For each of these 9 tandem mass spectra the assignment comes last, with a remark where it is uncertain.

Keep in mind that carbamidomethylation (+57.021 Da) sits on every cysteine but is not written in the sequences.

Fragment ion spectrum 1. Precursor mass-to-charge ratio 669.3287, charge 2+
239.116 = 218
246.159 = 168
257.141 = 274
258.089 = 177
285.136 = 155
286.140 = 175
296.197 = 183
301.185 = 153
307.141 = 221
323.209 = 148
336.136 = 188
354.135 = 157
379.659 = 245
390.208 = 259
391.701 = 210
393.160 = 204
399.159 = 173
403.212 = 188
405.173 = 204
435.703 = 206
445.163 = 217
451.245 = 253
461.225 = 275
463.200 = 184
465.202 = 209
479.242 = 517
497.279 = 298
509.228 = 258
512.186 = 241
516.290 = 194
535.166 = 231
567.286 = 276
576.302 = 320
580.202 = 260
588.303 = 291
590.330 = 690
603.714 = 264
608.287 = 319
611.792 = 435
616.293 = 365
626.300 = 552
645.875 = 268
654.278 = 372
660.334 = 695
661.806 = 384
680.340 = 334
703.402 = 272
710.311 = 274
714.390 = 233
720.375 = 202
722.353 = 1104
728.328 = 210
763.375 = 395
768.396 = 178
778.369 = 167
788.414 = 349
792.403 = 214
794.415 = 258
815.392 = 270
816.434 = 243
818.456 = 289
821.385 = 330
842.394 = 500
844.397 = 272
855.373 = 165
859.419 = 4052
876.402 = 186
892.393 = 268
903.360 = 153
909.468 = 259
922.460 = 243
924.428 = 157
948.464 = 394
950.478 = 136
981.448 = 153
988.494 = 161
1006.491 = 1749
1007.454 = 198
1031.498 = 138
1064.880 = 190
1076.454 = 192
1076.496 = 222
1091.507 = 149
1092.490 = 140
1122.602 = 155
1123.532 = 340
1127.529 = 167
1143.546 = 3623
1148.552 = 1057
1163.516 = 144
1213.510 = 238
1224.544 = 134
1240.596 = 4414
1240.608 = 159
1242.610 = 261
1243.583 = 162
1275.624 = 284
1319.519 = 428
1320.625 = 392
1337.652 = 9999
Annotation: precursor at 1337.652 | y10 at 1240.596 | y7 at 859.419 | y9 at 1143.546 | y8 at 1006.491 | y6 at 722.353 | precursor-H2O^2 at 660.334 | b4 at 479.242 | y7-NH3 at 842.394 | y10-H2O^2 at 611.792 | b6 at 763.375 | b8 at 948.464 | b5 at 616.293 | a5 at 588.303 | b4-H2O at 461.225 | y3 at 390.208 | a4 at 451.245 | y8-H2O at 988.494 | b10 at 1163.516 | b9-H2O at 1031.498
Call: PPHFHFGQTNR
Match confidence: confident
Precursor mass error: +0.3 ppm
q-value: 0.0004
Residues whose order the peaks leave open: G7-Q8, T9-N10

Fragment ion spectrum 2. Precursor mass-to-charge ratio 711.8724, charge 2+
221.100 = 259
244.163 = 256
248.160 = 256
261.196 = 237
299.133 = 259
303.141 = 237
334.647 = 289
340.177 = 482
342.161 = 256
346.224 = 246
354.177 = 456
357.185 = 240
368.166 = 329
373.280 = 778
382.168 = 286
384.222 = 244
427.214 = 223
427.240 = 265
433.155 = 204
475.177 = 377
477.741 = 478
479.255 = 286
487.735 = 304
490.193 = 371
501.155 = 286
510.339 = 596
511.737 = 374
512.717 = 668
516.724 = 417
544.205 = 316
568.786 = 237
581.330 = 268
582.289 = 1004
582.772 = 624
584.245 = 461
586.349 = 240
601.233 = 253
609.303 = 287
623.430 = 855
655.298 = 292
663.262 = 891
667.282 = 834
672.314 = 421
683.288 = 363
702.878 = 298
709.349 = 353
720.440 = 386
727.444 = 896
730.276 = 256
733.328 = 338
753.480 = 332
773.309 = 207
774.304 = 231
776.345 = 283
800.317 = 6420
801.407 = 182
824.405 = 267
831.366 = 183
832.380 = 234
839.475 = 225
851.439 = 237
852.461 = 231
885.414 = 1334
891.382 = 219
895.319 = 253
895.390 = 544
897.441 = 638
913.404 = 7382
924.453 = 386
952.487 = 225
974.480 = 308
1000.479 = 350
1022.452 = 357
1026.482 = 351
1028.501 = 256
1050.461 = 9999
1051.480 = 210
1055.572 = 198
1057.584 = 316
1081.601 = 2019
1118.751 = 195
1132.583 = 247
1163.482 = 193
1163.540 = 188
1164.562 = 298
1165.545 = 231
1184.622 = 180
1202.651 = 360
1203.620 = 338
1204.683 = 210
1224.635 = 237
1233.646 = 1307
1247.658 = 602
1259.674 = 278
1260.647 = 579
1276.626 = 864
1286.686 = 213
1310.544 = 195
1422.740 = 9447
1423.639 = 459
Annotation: b9 at 1050.461 | precursor at 1422.740 | b8 at 913.404 | b7 at 800.317 | a8 at 885.414 | b11 at 1276.626 | y5 at 623.430 | b6-H2O at 667.282 | y3 at 373.280 | y4 at 510.339 | b8-H2O at 895.390 | a3 at 340.177 | b5 at 584.245 | b9-H2O^2 at 516.724 | y6-H2O at 720.440 | y10 at 1202.651 | b3 at 368.166 | y11 at 1259.674 | b2 at 221.100 | internal SETD at 433.155 | y9 at 1055.572 | b10 at 1163.540 | y10-H2O at 1184.622
Call: (+26)-HGFSETDIHILK
Match confidence: probable
Precursor mass error: -0.0 ppm
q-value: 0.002
Residues whose order the peaks leave open: S4-E5, T6-D7

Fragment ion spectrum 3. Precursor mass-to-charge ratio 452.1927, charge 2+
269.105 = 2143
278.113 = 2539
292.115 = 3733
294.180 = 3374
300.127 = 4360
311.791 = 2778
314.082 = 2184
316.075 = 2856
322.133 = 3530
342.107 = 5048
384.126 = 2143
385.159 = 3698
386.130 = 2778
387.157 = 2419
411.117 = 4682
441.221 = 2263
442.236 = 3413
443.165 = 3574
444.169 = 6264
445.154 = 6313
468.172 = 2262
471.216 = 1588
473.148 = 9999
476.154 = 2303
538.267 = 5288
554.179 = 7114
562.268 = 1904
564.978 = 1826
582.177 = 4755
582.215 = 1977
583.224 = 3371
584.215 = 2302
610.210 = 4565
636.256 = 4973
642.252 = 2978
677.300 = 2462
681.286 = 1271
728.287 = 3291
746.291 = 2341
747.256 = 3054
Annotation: b4 at 473.148 | a4 at 445.154 | b3 at 342.107 | b5 at 610.210 | y2 at 294.180 | b3-CH4SO at 278.113 | a5 at 582.215
Call: M(ox)PD(-h2o)MHFK
Match confidence: likely
Other contenders: MPD(-h2o)M(ox)HFK - unlikely

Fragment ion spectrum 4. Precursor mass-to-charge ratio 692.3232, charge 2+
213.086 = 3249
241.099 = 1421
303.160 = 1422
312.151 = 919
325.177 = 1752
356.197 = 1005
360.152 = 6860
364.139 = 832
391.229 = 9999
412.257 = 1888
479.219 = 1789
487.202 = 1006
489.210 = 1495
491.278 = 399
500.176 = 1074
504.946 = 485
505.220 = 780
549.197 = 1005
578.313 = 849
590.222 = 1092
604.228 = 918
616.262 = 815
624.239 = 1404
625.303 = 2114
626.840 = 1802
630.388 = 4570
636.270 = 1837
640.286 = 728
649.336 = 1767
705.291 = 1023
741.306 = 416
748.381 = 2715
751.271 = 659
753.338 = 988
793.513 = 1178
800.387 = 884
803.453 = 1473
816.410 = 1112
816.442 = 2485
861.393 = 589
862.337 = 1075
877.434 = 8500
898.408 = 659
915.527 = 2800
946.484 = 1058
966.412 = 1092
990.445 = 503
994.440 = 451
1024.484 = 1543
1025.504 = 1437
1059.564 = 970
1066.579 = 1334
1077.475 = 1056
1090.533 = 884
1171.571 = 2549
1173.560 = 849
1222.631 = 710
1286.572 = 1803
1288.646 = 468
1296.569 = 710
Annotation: y3 at 391.229 | y7 at 877.434 | b3 at 360.152 | b2 at 213.086 | y6 at 748.381 | y9 at 1171.571 | b5 at 636.270 | y10 at 1286.572 | y8 at 1024.484 | b4-H2O at 489.210 | internal EDLE at 487.202
Call: PDFFEDLEPFK
Match confidence: confident
Precursor mass error: -5.5 ppm
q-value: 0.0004
Residues whose order the peaks leave open: D6-E8, P9-K11

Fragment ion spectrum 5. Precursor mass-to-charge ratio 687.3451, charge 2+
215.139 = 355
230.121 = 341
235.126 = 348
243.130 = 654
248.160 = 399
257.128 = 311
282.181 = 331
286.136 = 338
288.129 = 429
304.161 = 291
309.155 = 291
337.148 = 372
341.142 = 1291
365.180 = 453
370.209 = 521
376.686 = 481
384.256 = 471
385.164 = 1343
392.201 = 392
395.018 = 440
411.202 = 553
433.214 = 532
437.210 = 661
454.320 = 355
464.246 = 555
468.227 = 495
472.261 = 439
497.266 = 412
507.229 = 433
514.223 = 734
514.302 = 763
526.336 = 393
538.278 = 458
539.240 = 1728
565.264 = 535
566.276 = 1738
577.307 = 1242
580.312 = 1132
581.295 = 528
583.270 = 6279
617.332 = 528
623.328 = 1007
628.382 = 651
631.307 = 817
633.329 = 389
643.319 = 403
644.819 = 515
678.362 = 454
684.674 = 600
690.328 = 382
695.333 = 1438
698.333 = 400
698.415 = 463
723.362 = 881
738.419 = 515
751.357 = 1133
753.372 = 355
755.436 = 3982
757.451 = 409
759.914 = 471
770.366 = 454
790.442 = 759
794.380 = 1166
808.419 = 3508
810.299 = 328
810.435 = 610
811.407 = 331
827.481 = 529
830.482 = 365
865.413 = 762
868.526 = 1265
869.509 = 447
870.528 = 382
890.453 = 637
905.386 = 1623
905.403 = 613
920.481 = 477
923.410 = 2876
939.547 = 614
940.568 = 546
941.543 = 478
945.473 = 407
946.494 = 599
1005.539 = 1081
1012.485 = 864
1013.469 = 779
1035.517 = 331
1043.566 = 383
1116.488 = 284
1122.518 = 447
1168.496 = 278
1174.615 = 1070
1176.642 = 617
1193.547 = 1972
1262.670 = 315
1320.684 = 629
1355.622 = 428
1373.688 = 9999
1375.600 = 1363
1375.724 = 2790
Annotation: precursor at 1373.688 | y7 at 808.419 | b4 at 566.276 | y6 at 695.333 | b6 at 794.380 | y5 at 580.312 | b8 at 1012.485 | b7 at 865.413 | b2 at 243.130 | b3-H2O at 411.202 | b7^2 at 433.214 | a4 at 538.278 | y8 at 945.473 | y2 at 248.160 | a2 at 215.139
Call: IEWHLN(deam)AFNTK
Match confidence: confident
Precursor mass error: -1.4 ppm
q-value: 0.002
Residues whose order the peaks leave open: I1-E2, T10-K11

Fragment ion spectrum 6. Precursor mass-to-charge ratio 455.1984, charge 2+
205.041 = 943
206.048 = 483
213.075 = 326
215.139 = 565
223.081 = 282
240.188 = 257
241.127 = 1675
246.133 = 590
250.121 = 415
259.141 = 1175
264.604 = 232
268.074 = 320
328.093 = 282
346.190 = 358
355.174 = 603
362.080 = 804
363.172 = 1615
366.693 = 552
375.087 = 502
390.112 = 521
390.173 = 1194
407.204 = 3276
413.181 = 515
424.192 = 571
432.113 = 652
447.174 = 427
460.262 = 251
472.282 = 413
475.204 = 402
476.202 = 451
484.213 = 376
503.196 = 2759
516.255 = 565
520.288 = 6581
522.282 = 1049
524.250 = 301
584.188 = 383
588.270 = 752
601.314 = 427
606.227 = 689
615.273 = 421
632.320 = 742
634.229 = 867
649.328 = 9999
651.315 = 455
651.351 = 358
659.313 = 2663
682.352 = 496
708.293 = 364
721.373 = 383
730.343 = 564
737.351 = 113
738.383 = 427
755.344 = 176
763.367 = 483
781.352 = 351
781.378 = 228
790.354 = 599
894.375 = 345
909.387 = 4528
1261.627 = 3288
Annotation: -
Call: unidentified

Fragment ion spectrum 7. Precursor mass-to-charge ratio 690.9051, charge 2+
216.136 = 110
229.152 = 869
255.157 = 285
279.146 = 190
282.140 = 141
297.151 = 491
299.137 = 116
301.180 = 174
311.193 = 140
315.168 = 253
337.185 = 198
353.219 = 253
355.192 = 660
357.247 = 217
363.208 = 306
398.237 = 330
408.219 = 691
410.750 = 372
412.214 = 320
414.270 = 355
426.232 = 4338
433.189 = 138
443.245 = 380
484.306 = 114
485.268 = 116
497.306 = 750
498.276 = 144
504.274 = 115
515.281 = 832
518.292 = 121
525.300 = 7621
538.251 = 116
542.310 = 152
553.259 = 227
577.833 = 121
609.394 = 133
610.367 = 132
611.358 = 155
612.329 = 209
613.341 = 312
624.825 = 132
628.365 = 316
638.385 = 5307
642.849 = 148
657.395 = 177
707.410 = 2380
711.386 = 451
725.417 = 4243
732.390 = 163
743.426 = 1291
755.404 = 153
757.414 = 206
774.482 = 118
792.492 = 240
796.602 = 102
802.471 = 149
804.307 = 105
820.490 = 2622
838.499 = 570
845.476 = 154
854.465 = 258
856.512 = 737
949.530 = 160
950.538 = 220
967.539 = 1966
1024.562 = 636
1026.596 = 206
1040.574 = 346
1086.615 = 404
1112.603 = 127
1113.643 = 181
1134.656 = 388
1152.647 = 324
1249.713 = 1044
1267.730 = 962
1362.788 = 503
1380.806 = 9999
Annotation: -
Call: no peptide assigned

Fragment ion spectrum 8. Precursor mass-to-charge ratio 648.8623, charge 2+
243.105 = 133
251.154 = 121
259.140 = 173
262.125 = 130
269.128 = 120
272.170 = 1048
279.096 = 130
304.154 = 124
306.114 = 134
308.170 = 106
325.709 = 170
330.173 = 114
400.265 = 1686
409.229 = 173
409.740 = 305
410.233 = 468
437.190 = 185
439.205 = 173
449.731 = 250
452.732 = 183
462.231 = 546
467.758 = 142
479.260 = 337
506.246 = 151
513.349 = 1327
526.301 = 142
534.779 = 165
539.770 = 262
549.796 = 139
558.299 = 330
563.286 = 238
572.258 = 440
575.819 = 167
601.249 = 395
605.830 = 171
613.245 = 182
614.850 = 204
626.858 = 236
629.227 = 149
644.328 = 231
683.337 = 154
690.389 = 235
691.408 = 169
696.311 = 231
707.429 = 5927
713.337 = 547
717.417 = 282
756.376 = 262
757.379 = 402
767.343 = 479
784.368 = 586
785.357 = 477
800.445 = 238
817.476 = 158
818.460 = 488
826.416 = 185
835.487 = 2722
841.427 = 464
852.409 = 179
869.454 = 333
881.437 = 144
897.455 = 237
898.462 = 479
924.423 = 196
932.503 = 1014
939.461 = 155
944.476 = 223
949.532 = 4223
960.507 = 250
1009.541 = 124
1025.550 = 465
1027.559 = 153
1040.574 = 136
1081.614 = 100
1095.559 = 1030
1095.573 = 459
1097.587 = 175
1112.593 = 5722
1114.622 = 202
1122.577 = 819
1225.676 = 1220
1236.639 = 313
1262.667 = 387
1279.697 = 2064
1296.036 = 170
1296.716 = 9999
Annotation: precursor at 1296.716 | y6 at 707.429 | y9 at 1112.593 | y8 at 949.532 | y7 at 835.487 | y3 at 400.265 | y4 at 513.349 | y10 at 1225.676 | y2 at 272.170 | y8-NH3 at 932.503 | b7 at 784.368 | b4 at 462.231 | y7-NH3 at 818.460 | b7-NH3 at 767.343 | b9 at 1025.550 | y9-NH3 at 1095.573 | a8 at 869.454 | a7 at 756.376 | b8 at 897.455 | internal NQGH at 437.190 | y5^2 at 325.709 | internal GHI at 308.170
Call: ALYNQGHIKPR
Match confidence: confident
Precursor mass error: +0.1 ppm
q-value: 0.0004
Residues whose order the peaks leave open: P10-R11

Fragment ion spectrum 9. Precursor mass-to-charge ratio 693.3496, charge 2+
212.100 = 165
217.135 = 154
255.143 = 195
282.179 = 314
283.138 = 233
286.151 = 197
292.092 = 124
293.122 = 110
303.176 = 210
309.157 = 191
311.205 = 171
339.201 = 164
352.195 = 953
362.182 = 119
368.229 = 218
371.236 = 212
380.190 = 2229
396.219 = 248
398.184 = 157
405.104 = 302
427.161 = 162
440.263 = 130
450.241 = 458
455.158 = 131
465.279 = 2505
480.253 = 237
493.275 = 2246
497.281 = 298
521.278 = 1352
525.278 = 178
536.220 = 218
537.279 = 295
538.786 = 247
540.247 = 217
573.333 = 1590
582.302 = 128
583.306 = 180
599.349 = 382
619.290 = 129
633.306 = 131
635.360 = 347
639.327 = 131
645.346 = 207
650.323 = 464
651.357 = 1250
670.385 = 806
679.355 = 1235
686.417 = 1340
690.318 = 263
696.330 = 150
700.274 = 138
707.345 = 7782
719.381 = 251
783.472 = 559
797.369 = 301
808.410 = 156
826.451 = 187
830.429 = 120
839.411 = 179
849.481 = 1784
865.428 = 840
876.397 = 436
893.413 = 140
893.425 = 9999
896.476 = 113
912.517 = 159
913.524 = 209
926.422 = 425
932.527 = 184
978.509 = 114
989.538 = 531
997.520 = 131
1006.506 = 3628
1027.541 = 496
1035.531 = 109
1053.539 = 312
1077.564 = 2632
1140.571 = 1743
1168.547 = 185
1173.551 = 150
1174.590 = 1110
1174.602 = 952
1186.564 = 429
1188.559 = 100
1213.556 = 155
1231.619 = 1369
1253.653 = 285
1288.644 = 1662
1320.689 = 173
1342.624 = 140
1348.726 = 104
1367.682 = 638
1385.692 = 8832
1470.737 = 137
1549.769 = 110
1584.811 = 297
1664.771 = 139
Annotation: y7 at 893.425 | precursor at 1385.692 | y6 at 707.345 | y8 at 1006.506 | y9 at 1077.564 | a6 at 465.279 | b6 at 493.275 | b5 at 380.190 | y12 at 1288.644 | y11 at 1231.619 | y4 at 521.278 | a7 at 651.357 | b7 at 679.355 | a5 at 352.195 | y10 at 1174.602 | b9 at 865.428 | y5 at 650.323 | y3 at 450.241 | y7-NH3 at 876.397 | internal PAL at 282.179 | y6-NH3 at 690.318 | internal GGPA at 283.138 | y2 at 303.176 | y2-NH3 at 286.151 | b4 at 309.157 | internal PALWG at 525.278 | b3 at 212.100 | internal GPAL at 339.201 | y5-NH3 at 633.306 | b5-H2O at 362.182
Call: PGGPALWGEAFQR
Match confidence: confident
Precursor mass error: -3.0 ppm
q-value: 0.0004
Residues whose order the peaks leave open: Q12-R13

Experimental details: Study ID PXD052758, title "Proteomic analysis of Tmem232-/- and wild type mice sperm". The biological material was derived from Mus musculus. The digest was prepared with trypsin. Acquired on timsTOF Pro. Where isotope peaks gave a fragment's charge, it was converted to its singly charged m/z.